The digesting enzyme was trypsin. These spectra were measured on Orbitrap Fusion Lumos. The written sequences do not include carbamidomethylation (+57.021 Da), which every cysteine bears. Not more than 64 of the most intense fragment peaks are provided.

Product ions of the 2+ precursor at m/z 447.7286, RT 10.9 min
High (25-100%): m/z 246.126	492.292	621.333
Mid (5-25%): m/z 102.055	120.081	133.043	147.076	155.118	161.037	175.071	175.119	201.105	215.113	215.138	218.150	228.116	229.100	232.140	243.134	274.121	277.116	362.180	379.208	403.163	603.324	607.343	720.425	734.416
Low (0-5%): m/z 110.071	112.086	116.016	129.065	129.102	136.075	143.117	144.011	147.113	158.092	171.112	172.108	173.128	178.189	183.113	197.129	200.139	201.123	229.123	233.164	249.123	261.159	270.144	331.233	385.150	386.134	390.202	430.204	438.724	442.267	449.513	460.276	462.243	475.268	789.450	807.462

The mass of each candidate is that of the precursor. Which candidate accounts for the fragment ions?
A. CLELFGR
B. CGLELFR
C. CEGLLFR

Answer: A
b and y ions matched: 8 for A, 2 for B and 2 for C.

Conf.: very strong
Ion assignments: E immonium (102.06), R-NH3 immonium (112.09), F immonium (120.08), a1 (133.04), y1-NH3 (158.09), y1 (175.12), y2-NH3 (215.11), internal-LE-CO (215.14), y2 (232.14), internal-LF-CO (233.16), internal-LE (243.13), a2 (246.13), internal-LF (261.16), b2 (274.12), y3-NH3 (362.18), y3 (379.21), b3-H2O (385.15), internal-ELF (390.20), b3 (403.16), parent-H2O^2 (438.72), y4-NH3 (475.27), y4 (492.29), y5-H2O (603.32), y5 (621.33), y6 (734.42)